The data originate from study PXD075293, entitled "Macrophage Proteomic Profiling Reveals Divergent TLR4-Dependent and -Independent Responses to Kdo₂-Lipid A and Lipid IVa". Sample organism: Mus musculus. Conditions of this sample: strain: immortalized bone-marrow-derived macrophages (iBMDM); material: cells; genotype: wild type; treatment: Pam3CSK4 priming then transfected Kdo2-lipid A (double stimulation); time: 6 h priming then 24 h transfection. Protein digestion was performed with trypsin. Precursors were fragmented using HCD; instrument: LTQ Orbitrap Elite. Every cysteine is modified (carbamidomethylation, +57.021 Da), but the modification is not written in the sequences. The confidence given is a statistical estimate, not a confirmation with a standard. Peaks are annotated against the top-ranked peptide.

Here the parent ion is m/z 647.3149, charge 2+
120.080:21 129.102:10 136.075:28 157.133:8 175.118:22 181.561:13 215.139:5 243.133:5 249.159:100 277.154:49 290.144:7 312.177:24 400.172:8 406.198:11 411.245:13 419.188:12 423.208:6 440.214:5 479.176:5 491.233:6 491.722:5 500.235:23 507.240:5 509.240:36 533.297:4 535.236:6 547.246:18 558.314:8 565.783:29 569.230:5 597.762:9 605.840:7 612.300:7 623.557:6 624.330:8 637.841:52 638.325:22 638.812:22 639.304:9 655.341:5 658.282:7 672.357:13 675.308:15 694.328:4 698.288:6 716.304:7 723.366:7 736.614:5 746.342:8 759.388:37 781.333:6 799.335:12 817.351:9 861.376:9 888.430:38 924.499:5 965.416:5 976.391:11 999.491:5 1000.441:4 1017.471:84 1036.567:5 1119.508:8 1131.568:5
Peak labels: 175.12 (y1 +R) | 312.18 (y2 +H) | 411.25 (y3 +V) | 558.31 (y4 +F) | 672.36 (y5 +N) | 759.39 (y6 +S) | 888.43 (y7 +E) | 1017.47 (y8 +E) | 509.24 (y8++) | 565.78 (y9++ +L) | 277.15 (b2 +YL) | 406.20 (b3 +E) | 535.24 (b4 +E) | 1119.51 (b9) | 1000.44 (y8-NH3) | 500.24 (y8-H2O++) | 965.42 (b8-NH3) | 249.16 (a2) | 507.24 (a4) | 215.14 (internal-LE-CO) | 243.13 (internal-LE) | 120.08 (imm. F) | 136.08 (imm. Y)
Peptide call: YLEESNFVHR
Confidence: confident, 99%
Also possible: none
Molecular formula: C58H84N16O18
Precursor error: +0.2 ppm
Share of listed intensity explained: 60%
Protein's organism: Mus musculus